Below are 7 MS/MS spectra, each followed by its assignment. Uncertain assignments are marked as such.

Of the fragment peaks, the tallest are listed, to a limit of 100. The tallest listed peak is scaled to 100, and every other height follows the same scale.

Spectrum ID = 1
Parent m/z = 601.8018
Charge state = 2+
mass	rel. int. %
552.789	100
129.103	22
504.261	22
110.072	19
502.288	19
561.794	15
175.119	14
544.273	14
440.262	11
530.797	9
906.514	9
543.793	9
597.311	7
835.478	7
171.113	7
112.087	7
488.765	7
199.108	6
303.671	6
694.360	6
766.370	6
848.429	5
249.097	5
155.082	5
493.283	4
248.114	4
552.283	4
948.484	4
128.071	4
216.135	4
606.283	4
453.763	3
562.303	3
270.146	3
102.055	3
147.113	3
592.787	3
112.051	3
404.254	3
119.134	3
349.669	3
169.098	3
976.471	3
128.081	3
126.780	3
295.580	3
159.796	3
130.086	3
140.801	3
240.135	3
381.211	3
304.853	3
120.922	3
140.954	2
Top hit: TPATKRS[Phospho]FSK
Conf.: 60%
Not ruled out: TPAT[Phospho]KRSFSK (20%); TPATKRSFS[Phospho]K (15%)
The peaks do not settle the modification site.
Taxon: Homo sapiens
Labelled peaks (best match):
129.103: y1-H2O
502.288: y9-H3PO4++
906.514: y8-H3PO4
835.478: y7-H3PO4
171.113: a2
112.087: imm R-NH3
199.108: b2
303.671: y5-H3PO4++
216.135: y2-H2O
453.763: y8-H3PO4++
270.146: b3
147.113: y1
592.787: parent-H2O++
130.086: y1-NH3
381.211: y3

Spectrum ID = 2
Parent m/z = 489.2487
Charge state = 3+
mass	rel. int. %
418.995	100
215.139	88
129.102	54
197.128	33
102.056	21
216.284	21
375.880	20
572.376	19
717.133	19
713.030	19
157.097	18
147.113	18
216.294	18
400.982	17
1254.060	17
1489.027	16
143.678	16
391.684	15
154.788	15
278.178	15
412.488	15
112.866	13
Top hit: no peptide assigned

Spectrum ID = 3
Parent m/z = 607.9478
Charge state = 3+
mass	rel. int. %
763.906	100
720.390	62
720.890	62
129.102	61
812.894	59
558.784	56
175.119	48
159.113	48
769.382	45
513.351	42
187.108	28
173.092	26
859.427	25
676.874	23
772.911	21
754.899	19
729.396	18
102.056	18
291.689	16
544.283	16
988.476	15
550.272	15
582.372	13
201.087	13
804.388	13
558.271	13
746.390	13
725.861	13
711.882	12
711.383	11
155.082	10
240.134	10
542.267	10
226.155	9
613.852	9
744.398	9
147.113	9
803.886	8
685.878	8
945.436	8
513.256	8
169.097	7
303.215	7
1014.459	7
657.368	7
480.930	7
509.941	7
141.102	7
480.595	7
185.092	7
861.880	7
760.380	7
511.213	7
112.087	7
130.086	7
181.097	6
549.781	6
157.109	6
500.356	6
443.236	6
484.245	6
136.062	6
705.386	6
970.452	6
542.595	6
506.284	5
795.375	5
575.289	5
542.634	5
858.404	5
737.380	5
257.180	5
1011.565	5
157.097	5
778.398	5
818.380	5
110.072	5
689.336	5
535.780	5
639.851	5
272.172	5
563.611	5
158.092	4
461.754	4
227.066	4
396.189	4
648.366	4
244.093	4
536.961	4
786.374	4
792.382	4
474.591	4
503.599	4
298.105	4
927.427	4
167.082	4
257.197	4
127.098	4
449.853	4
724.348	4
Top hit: VSSGS[Phospho]SERGSKS[Phospho]PLKR
Conf.: 45%
Not ruled out: VSS[Phospho]GSSERGSKS[Phospho]PLKR (35%); VSSGSSERGS[Phospho]KS[Phospho]PLKR (5%); VS[Phospho]SGSSERGSKS[Phospho]PLKR (5%)
The peaks do not settle the modification site.
Taxon: Homo sapiens
Labelled peaks (best match):
812.894: y15-H3PO4++
175.119: y1
159.113: a2
769.382: y14-H3PO4++
513.351: y4
187.108: b2
102.056: imm E
291.689: y5-H3PO4++
582.372: y5-H3PO4
725.861: y13-H3PO4++
613.852: y11-H3PO4++
169.097: b2-H2O
303.215: y2
861.880: y15++
112.087: imm R-NH3
157.109: y1-H2O
575.289: parent-H3PO4+++
257.180: y4++
158.092: y1-NH3

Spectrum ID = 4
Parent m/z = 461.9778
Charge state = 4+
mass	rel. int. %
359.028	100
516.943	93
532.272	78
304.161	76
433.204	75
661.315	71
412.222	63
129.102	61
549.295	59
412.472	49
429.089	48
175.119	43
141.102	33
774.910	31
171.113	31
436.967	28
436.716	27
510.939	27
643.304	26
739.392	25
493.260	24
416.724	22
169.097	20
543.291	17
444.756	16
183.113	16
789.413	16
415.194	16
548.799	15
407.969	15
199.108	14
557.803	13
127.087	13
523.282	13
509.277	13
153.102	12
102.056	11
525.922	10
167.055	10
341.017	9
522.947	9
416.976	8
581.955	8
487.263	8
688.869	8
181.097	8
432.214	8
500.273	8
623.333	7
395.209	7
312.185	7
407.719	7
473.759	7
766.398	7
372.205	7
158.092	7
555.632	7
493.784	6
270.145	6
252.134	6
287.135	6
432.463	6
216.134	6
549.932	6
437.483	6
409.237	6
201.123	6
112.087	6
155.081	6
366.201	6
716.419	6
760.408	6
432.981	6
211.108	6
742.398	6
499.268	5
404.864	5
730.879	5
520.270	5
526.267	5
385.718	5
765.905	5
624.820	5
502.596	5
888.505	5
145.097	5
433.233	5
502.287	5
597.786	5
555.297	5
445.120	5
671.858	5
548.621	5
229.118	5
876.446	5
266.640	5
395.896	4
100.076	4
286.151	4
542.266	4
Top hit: TPATKRS[Phospho]FSKEVEER
Conf.: 75%
Not ruled out: TPATKRSFS[Phospho]KEVEER (20%)
The peaks do not settle the modification site.
Taxon: Homo sapiens
Labelled peaks (best match):
532.272: y4
304.161: y2
433.204: y3
661.315: y5
175.119: y1
774.910: y13-H3PO4++
171.113: a2
436.967: y14++++ 13C
436.716: y14++++
643.304: y5-H2O
739.392: y12-H3PO4++
789.413: y6
415.194: y3-H2O
199.108: b2
102.056: imm E
525.922: y12+++
581.955: y14+++
688.869: y11-H3PO4++
181.097: b2-H2O
395.209: y6++
158.092: y1-NH3
270.145: b3
252.134: b3-H2O
287.135: y2-NH3
437.483: parent-H3PO4++++
112.087: imm R-NH3
624.820: y10-H3PO4++
876.446: y7
266.640: y4++
286.151: y2-H2O

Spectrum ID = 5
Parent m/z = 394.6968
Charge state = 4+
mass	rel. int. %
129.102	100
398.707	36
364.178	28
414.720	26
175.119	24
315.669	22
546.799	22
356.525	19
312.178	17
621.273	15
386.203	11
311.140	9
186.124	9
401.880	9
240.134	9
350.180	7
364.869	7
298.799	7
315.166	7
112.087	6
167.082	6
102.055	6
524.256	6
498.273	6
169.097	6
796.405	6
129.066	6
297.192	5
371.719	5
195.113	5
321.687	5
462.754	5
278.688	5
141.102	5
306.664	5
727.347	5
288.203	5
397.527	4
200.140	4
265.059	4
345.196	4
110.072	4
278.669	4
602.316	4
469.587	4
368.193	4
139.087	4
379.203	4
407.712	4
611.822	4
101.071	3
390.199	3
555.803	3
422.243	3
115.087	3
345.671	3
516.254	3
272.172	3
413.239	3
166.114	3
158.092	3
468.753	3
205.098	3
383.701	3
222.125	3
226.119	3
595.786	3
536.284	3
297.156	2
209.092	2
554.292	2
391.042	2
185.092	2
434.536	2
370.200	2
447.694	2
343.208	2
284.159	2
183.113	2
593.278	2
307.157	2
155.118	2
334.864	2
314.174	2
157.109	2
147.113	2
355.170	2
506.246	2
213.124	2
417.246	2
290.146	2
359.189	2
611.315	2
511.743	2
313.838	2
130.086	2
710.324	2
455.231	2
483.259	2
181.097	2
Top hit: AGKEPAKPS[Phospho]PSRDR
Conf.: 95%
Mods: phosphorylation on S9
Taxon: Homo sapiens
Labelled peaks:
398.707: y7-H3PO4++
175.119: y1
315.669: y5++
546.799: y10-H3PO4++
386.203: b4
240.134: b3-NH3
350.180: y6-H3PO4++
298.799: y7+++
315.166: int(GKE)
112.087: imm R-NH3
102.055: imm E
498.273: y9-H3PO4++
796.405: y7-H3PO4
129.066: b2
297.192: int(PAK)
462.754: y8-H3PO4++
306.664: y5-H2O++
397.527: y10+++
368.193: b4-H2O
101.071: a2
516.254: y4-NH3
158.092: y1-NH3
595.786: y10++
536.284: b6-H2O
297.156: int(GKE-H2O)
554.292: b6
185.092: b4-NH3++
370.200: parent-H3PO4++++
447.694: y7++
307.157: y5-NH3++
157.109: y1-H2O
290.146: y2
611.315: y11-H3PO4++
511.743: y8++
483.259: b5

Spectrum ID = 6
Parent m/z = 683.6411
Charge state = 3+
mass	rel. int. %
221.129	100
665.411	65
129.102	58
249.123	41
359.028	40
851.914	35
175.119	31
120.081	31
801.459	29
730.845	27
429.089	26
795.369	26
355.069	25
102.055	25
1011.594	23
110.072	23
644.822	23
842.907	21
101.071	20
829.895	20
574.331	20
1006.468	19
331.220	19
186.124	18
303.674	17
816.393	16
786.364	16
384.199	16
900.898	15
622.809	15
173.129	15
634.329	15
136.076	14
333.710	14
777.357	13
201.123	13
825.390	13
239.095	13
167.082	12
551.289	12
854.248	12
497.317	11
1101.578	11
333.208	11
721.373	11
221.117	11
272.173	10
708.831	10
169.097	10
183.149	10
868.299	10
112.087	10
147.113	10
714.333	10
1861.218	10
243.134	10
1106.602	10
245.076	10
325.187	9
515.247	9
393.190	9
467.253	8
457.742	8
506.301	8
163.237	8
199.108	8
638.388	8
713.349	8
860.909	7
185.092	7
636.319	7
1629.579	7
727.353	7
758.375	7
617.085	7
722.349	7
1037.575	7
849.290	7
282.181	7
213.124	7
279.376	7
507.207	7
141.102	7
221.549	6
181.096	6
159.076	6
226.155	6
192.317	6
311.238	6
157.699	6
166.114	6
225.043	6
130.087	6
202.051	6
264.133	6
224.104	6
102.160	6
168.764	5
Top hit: unidentified

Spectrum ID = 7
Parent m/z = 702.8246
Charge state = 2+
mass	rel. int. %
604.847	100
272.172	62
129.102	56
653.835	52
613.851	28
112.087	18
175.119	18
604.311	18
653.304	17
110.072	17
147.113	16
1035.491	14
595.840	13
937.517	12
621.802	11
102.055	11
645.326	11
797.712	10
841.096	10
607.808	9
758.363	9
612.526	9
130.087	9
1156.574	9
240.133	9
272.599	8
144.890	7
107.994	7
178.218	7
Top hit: none found

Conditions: The analysed material came from Homo sapiens. Acquired on Q Exactive HF.